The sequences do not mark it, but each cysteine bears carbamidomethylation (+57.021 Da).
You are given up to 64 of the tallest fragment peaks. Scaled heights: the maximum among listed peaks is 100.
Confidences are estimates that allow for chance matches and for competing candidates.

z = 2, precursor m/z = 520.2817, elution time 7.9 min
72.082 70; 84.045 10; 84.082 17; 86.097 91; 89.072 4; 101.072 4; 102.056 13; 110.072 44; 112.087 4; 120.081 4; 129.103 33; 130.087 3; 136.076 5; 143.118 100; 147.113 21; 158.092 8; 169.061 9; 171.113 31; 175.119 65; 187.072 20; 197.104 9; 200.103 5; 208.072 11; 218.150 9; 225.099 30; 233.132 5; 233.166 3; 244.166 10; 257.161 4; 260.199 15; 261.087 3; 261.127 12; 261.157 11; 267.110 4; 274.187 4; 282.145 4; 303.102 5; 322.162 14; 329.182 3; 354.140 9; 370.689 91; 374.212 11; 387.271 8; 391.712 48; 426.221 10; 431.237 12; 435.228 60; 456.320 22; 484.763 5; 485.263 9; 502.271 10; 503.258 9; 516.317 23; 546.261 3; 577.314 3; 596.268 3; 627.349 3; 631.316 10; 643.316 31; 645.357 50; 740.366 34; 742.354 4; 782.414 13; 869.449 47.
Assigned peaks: Imm-V (72.08), Imm-E-H2O (84.05), Imm-L/I (86.10), Imm-E (102.06), Imm-H (110.07), Imm-R-NH3 (112.09), a2 (143.12), y1-NH3 (158.09), b2 (171.11), y1 (175.12), int. SH-CO (197.10), int. SH (225.10), y2-NH3 (257.16), int. HE (267.11), y2 (274.19), int. SHE (354.14), y3 (387.27), y6^2 (391.71), y7-H2O^2 (426.22), y7^2 (435.23), y8^2 (484.76), y4 (516.32), y5-H2O (627.35), y5 (645.36), y6 (782.41), y7 (869.45)
Top candidate: AVSHEEIVR
Certainty: 99%
Mods: none; Molecular formula: C44H74N14O15; Calculated monoisotopic mass: 1038.5458 Da; Precursor error: +2.9 ppm; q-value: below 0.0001; Protein match: ATP-dependent translocase ABCB1 (Abcb1b, P06795); Residues: 1137-1145; Species: Mus musculus; Order not shown by the fragments: none

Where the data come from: The sample material stems from Mus musculus. The sample: strain: GAN-KP gastric cancer cells; material: extracellular vesicles from conditioned medium. Protein digestion was performed with trypsin. Tandem mass spectra were obtained on Q Exactive.